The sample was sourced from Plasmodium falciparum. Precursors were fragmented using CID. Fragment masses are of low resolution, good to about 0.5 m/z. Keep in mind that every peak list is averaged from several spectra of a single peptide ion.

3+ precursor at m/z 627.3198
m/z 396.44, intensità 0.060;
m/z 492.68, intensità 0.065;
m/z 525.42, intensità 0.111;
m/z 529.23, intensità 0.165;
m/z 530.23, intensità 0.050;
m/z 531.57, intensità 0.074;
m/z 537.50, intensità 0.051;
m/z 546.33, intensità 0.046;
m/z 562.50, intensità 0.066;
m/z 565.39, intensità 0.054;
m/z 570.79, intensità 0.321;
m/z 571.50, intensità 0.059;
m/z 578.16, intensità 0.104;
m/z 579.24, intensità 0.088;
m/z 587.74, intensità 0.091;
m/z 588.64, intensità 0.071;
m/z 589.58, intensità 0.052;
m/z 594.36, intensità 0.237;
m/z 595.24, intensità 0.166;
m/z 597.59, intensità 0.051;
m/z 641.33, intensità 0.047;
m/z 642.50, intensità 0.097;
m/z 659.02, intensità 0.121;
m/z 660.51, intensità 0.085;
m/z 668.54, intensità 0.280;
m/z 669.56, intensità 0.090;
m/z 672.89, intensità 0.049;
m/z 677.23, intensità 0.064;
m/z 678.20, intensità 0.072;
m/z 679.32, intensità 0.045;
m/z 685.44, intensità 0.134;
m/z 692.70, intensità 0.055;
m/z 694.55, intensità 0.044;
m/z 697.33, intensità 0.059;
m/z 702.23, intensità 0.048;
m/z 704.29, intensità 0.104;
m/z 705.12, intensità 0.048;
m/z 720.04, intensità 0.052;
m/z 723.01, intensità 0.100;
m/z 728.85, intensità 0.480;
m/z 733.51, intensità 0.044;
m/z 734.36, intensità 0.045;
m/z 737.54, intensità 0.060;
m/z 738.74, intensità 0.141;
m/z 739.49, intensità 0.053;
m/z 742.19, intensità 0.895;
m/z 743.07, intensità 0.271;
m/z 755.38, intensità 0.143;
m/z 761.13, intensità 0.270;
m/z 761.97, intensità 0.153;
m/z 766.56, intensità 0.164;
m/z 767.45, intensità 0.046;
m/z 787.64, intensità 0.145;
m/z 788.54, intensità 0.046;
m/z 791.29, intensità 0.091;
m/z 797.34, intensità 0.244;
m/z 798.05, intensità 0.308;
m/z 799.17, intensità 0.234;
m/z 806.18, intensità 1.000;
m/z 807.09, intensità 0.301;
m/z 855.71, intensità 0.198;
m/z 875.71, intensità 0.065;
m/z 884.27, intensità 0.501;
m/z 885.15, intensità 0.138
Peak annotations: 677.23 [y5], 791.29 [y6 +N], 668.54 [y11 2+], 742.19 [y12 2+ +F], 806.18 [y13 2+ +Q], 855.71 [y14 2+ +V], 570.79 [y14 3+], 884.27 [y15 2+ +G], 641.33 [b6-H2O]
Potential peptides:
1. LGVQFNPFADNPNYRK	99%
Mods: none; Monoisotopic mass: 1878.9377 Da; Matched intensity: 35%; Bonds covered: 7 of 15; Source protein: Acidic leucine-rich nuclear phosphoprotein 32-related protein (PF14_0257, Q8ILI6); Protein's organism: Plasmodium falciparum; Order taken from the database: N6-D10, P12-K16